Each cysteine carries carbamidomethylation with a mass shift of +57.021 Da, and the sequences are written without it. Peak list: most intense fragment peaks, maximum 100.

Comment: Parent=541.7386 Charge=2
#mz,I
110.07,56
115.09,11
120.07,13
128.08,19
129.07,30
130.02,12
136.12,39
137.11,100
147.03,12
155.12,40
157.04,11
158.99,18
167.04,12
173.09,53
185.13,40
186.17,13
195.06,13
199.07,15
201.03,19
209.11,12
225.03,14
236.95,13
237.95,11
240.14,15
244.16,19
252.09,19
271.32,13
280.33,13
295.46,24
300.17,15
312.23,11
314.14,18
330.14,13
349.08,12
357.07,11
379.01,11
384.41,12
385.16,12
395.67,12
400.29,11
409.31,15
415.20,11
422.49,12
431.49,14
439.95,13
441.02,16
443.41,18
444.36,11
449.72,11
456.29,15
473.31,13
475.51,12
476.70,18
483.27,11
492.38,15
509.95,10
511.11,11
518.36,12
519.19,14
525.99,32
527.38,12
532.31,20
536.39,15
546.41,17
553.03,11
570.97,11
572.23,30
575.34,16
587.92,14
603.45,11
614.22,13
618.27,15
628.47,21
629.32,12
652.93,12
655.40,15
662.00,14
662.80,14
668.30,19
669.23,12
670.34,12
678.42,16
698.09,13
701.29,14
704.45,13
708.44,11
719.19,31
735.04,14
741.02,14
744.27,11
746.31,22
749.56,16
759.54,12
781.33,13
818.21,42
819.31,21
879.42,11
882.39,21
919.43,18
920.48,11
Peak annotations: none
Assignment: no confident match
Observed mass: 1081.463 Da

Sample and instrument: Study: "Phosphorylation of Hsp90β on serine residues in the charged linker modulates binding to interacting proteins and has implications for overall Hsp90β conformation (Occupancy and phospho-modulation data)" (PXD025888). The sample was taken from Homo sapiens. Mass spectrometer: Orbitrap Fusion. Low-resolution MS/MS; allow 0.5 m/z on fragment masses.